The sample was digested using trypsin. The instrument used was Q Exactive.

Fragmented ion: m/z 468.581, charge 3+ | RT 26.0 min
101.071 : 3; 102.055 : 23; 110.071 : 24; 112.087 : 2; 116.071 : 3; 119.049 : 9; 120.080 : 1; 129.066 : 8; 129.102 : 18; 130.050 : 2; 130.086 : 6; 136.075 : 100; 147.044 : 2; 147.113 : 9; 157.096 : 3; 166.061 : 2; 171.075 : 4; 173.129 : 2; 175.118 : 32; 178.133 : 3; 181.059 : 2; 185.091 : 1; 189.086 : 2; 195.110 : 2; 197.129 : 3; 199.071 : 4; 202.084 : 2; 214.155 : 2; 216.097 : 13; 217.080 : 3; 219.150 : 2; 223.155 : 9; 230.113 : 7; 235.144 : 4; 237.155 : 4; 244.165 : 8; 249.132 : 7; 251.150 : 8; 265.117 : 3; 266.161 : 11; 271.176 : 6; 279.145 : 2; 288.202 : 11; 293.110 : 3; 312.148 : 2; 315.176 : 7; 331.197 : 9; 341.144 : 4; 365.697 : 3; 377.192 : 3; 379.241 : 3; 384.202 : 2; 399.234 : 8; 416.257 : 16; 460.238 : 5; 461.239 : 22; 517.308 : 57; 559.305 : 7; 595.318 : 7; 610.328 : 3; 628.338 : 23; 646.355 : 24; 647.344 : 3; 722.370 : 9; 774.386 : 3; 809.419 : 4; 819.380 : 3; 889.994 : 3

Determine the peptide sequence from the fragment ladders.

For the precursor at m/z 468.581 in charge state 3+, the neutral mass is 1402.721 Da.

y ions read from the C-terminal end; the starting point is water plus a proton (19.018):
y1 175.118: +156.100 = R
y2 288.202: +113.084 = L/I
y3 416.257: +128.055 = Q
y4 517.308: +101.051 = T
y5 646.355: +129.047 = E
y6 809.419: +163.064 = Y
Last y ion to whole peptide (MH+): 594.31 = an open gap

b fragments, read from the N-terminus, starting with one proton (1.007):
b2 266.161: +265.154 = a gap that fits H + K (order open)
b3 379.241: +113.080 = L/I
b5 595.318: +216.077 = a gap that fits D + T, or E + S (order open)

Reading, N- to C-terminus: (265.154 Da)L(216.077 Da)YETQLR (unresolved stretches are given as masses). Each L may be isoleucine.

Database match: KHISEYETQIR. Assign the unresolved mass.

265.154 Da is KH, whose residues add up to 265.154.
216.077 Da is SE, whose residues add up to 216.075.
Whole peptide: calculated 1402.720 Da, measured 1402.721.

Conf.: 0.99
Interpreted peaks: 175.118: y1 +R; 288.202: y2 +I; 416.257: y3 +Q; 517.308: y4 +T; 646.355: y5 +E; 809.419: y6 +Y; 266.161: b2 +KH; 379.241: b3 +I; 595.318: b5 +SE; 271.176: y2-NH3; 399.234: y3-NH3; 628.338: y5-H2O; 249.132: b2-NH3; 189.086: internal-SE-CO; 199.071: internal-SE-H2O; 217.080: internal-SE; 223.155: internal-HI-CO; 230.113: internal-TQ; 251.150: internal-HI; 265.117: internal-EY-CO; 293.110: internal-EY; 101.071: imm Q; 102.055: imm E; 110.071: imm H; 112.087: imm R-NH3; 136.075: imm Y